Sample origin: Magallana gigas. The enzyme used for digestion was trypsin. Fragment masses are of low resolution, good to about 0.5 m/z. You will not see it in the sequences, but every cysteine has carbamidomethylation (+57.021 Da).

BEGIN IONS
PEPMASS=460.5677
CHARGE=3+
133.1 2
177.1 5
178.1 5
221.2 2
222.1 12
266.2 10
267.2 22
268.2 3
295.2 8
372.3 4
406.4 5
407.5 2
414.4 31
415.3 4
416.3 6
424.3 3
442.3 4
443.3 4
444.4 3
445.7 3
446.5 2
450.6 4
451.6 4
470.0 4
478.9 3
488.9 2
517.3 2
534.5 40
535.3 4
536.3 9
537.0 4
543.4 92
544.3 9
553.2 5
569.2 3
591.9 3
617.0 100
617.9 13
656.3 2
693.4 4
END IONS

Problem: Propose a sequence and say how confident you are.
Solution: {"FFEEYKEFLK": "99%"}

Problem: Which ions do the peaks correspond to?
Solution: 536.3 is y4, 222.1 is y5^3, 414.4 is y6^2, 543.4 is y8^2, 617.0 is y9^2, 295.2 is b2, 424.3 is b3, 553.2 is b4, 534.5 is y8-18^2, 267.2 is a2

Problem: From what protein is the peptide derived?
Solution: Mitochondrial proton/calcium exchanger protein (A0A8W8IU57), residues 553 to 562; number of other genes with the same peptide: 4.